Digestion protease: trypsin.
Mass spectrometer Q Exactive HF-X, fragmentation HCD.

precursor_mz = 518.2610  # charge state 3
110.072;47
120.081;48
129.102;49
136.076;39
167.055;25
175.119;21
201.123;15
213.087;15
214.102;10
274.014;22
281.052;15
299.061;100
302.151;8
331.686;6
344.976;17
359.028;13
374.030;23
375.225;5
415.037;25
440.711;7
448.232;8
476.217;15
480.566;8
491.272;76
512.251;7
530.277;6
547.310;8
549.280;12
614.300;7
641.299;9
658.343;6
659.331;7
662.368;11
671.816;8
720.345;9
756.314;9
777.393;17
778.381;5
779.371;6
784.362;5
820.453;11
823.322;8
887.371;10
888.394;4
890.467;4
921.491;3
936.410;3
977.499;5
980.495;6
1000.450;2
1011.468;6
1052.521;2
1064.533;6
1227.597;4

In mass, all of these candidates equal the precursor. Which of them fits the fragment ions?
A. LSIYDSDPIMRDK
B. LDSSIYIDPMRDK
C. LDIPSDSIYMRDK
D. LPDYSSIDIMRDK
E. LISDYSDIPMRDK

LPDYSSIDIMRDK, listed as D.

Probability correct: 99%
Identified fragments: y1-H2O at 129.102 | imm Y at 136.076 | y5++ at 331.686 | y12+++ at 480.566 | precursor-H2O+++ at 512.251 | y4 at 549.280 | y10++ at 614.300 | y5 at 662.368 | y11++ at 671.816 | y12++ at 720.345 | y6 at 777.393 | y7 at 890.467 | y8 at 977.499 | y9 at 1064.533 | y10 at 1227.597